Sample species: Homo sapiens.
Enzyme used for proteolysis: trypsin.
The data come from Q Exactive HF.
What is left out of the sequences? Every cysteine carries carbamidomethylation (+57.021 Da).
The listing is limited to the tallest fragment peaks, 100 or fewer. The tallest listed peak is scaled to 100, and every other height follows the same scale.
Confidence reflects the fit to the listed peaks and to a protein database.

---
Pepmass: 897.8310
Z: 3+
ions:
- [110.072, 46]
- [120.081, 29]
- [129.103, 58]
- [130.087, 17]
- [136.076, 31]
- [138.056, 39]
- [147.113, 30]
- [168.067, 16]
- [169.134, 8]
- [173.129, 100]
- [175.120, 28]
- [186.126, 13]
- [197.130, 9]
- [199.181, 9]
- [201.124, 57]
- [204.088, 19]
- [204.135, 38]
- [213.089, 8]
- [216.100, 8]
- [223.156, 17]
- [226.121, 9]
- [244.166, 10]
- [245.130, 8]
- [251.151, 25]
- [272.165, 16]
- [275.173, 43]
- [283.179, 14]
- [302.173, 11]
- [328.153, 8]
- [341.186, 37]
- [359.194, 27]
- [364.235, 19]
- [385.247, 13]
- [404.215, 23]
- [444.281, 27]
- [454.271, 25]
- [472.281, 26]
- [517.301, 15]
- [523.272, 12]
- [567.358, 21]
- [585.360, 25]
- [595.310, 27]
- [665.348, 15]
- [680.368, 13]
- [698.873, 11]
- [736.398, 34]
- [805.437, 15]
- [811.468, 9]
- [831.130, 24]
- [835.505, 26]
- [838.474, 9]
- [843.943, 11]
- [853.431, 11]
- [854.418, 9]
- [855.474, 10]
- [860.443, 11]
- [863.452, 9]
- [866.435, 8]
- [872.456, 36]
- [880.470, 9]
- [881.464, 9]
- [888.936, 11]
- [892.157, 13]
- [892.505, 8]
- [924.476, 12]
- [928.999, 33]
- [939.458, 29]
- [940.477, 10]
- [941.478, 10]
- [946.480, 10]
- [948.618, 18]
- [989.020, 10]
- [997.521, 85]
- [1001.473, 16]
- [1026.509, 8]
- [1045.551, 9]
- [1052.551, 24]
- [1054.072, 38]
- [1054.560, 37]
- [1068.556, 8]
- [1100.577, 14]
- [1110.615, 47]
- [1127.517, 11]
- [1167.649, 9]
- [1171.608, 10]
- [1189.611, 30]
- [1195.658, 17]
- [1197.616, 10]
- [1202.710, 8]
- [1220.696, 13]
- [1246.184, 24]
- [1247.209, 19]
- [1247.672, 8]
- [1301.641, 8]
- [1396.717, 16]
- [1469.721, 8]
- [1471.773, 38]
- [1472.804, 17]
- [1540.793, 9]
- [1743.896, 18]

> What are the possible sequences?
SLTGILIHIGSQPGKHLCVYLEAGK
Assignment confidence: almost certain

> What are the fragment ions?
147.11 [y(1)]; 204.14 [y(2)]; 275.17 [y(3)]; 404.22 [y(4)]; 517.30 [y(5)]; 680.37 [y(6)]; 939.46 [y(8)]; 1052.55 [y(9)]; 1189.61 [y(10)]; 595.31 [y(10)++]; 1471.77 [y(13)]; 736.40 [y(13)++]; 843.94 [y(15)++]; 1743.90 [y(16)]; 872.46 [y(16)++]; 929.00 [y(17)++]; 997.52 [y(18)++]; 1054.07 [y(19)++]; 1110.62 [y(20)++]; 1195.66 [y(22)++]; 1246.18 [y(23)++]; 831.13 [y(23)+++]; 201.12 [b(2)]; 302.17 [b(3)]; 359.19 [b(4)]; 472.28 [b(5)]; 585.36 [b(6)]; 835.51 [b(8)]; 1220.70 [b(12)]; 129.10 [y(1)-H2O]; 130.09 [y(1)-NH3]; 186.13 [y(2)-H2O]; 1171.61 [y(10)-H2O]; 863.45 [y(16)-H2O++]; 989.02 [y(18)-NH3++]; 1045.55 [y(19)-NH3++]; 341.19 [b(4)-H2O]; 454.27 [b(5)-H2O]; 567.36 [b(6)-H2O]; 1202.71 [b(12)-H2O]; 811.47 [b(16)-H2O++]; 173.13 [a(2)]; 444.28 [a(5)]; 892.16 [prec-NH3+++]; 216.10 [int. SQ]; 223.16 [int. IH-CO]; 226.12 [int. QP]; 251.15 [int. IH]; 283.18 [int. PGK]; 364.24 [int. LIH]; 385.25 [int. LTGI]; 110.07 [imm(H)]; 136.08 [imm(Y)]